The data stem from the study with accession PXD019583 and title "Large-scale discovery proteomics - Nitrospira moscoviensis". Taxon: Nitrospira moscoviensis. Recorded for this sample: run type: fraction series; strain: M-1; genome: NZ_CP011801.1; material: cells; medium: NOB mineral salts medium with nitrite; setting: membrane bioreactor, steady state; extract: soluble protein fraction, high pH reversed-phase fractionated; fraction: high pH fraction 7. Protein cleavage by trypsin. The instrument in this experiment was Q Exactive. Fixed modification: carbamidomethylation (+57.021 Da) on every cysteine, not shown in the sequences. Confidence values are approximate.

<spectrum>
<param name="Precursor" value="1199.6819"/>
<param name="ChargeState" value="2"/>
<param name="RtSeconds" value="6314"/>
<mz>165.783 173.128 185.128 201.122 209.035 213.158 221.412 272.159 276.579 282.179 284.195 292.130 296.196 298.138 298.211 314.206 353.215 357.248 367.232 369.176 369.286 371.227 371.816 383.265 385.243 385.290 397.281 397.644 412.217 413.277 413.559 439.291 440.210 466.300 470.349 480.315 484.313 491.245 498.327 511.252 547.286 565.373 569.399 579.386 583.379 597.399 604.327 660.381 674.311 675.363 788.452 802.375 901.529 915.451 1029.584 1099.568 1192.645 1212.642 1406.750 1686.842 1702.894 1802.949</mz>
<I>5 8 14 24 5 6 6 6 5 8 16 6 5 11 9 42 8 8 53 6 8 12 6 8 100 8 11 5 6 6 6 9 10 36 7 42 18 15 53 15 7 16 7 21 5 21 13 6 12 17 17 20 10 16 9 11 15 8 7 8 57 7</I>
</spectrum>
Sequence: SIIAIVVPEAAAAYQILALNTEK (0.99)
Chemical formula: C110H184N26O33
Error: -1.1 ppm
Explained intensity: 69%
Cleavages seen: 13 of 22
Marked peaks:
- a2, 173.128
- int. IA, 185.128
- b2, 201.122
- int. IV, 213.158
- int. AIV, 284.195
- int. YQ, 292.130
- b3-H2O, 296.196
- int. PEA, 298.138
- int. IIA, 298.211
- b3, 314.206
- a4, 357.248
- b4-H2O, 367.232
- int. PEAA, 369.176
- int. AIVV, 383.265
- b4, 385.243
- int. IAIV, 397.281
- int. PEAAA, 440.210
- b5-H2O, 480.315
- y4, 491.245
- b5, 498.327
- int. PEAAAA, 511.252
- a6, 569.399
- b6-H2O, 579.386
- b6, 597.399
- y5, 604.327
- y6, 675.363
- y7, 788.452
- y8, 901.529
- y9, 1029.584
- y10, 1192.645
- y16, 1702.894